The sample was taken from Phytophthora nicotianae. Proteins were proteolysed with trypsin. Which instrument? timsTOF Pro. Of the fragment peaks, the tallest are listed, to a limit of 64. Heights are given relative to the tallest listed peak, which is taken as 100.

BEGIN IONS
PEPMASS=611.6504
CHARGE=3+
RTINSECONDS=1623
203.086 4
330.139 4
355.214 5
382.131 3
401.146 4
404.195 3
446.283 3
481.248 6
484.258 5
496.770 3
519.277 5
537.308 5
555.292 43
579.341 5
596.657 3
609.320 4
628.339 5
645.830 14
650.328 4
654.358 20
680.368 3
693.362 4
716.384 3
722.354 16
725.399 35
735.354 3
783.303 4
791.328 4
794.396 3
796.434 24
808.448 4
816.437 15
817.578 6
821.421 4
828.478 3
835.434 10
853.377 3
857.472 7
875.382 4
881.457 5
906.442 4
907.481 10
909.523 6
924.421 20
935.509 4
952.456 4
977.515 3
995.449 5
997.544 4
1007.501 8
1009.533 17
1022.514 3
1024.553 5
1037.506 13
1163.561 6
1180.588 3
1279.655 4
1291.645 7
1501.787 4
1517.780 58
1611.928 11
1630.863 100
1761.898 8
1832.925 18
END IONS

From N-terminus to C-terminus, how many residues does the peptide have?
The peptide has 17 residues.

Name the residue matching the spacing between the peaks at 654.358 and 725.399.
Difference 71.041, in line with alanine (A) (residue mass 71.037).

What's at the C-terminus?
K, lysine.

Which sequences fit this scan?
AMLNIHEDIAAVAEAHK, 99%

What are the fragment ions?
{"203.086": "b2", "355.214": "y3", "484.258": "y4", "555.292": "y5", "645.830": "y12²⁺", "654.358": "y6", "680.368": "b6", "693.362": "y13-H2O²⁺", "725.399": "y7", "796.434": "y8", "881.457": "y16²⁺", "909.523": "y9", "924.421": "b8", "1024.553": "y10", "1037.506": "b9", "1517.780": "y14", "1630.863": "y15", "1761.898": "y16"}